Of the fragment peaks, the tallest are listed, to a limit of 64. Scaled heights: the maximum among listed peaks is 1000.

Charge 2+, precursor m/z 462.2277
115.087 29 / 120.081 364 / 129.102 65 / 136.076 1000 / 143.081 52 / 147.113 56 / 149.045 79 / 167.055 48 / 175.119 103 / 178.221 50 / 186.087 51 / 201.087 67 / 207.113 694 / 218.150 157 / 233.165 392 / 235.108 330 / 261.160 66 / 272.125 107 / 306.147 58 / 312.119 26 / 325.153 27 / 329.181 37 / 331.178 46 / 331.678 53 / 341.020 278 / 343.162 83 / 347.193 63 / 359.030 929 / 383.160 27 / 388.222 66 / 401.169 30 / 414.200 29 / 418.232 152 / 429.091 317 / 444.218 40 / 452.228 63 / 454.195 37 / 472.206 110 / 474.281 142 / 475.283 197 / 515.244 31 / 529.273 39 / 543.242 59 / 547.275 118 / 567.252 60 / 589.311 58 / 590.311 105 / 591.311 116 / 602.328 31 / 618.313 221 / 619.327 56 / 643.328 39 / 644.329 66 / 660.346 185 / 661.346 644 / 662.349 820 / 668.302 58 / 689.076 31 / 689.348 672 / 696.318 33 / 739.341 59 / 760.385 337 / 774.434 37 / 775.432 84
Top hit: YAAAEAEAK
Reliability: almost certain
Mass error: +1.3 ppm
Matched intensity: 40%
Cleavages seen: 8 of 8
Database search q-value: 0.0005
Annotation: 147.113 (y1) | 218.150 (y2) | 347.193 (y3) | 418.232 (y4) | 547.275 (y5) | 618.313 (y6) | 689.348 (y7) | 760.385 (y8) | 235.108 (b2) | 306.147 (b3) | 129.102 (y1-18) | 329.181 (y3-18) | 207.113 (a2) | 272.125 (internal AAE) | 343.162 (internal AAAE) | 401.169 (internal AEAE) | 136.076 (imm(Y))

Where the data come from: The biological material was derived from Pyropia haitanensis. Recorded for this sample: material: thalli; treatment: desiccation to 5% relative water content. Proteins were proteolysed with trypsin. Instrument: Orbitrap Fusion Lumos, HCD.